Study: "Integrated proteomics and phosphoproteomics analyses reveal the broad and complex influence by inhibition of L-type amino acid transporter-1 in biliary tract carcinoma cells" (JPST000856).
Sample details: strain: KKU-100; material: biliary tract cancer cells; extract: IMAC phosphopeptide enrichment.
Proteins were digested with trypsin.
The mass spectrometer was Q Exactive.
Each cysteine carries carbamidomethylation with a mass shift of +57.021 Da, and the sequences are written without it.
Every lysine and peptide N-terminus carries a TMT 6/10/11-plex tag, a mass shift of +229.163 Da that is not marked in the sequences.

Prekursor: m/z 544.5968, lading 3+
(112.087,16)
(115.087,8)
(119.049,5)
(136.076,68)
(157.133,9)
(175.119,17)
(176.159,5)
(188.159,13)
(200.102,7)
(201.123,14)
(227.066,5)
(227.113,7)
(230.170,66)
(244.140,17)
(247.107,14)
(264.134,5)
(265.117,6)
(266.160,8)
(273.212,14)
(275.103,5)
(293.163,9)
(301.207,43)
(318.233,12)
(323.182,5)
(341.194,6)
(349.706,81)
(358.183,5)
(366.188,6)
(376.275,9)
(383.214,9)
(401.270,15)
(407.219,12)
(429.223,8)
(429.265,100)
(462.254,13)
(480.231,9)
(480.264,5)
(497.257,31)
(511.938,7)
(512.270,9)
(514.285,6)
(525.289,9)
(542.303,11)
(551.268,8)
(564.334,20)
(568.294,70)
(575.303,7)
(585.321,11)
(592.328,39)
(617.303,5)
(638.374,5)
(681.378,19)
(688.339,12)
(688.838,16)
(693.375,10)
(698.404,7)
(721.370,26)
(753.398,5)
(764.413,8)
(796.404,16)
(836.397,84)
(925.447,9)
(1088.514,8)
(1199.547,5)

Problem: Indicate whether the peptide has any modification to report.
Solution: Yes - phosphorylation on S10.

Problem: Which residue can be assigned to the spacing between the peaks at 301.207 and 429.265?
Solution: Between the peaks lies a gap of 128.058, matching glutamine (Q), for which the residue mass is 128.059.

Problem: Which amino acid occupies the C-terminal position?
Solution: It is arginine (R).

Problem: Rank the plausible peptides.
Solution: AQYEDIANRS[Phospho]R, 99%

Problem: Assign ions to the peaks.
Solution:
429.27 b2+
836.40 b5+
349.71 y6-H3PO4++
136.08 imm. Y
230.17 intact tag
301.21 b1+
592.33 b3+
721.37 b4+
564.33 a3+
175.12 y1+
244.14 y2-H3PO4+
112.09 imm. R-NH3
401.27 a2+
273.21 a1+
407.22 y7-H3PO4++
585.32 y5-H3PO4+
693.38 a4+
293.16 y5-H3PO4++
512.27 p-H3PO4+++ 13C
698.40 y6-H3PO4+
575.30 b3-NH3+
511.94 p-H3PO4+++
514.29 y4-H3PO4+
617.30 y10-H3PO4++

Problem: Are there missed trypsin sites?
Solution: The count is 1, after R9.

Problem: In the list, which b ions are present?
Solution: b1, b2, b3, b4 and b5.

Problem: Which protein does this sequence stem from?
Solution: Keratin, type II cytoskeletal 75 (KRT75, O95678), residues 325 to 335 (other genes whose proteins hold it: 1).

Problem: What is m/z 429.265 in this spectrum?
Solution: m/z 429.265 is assigned as b2+, that is, the first 2 residues (AQ), charge 1+.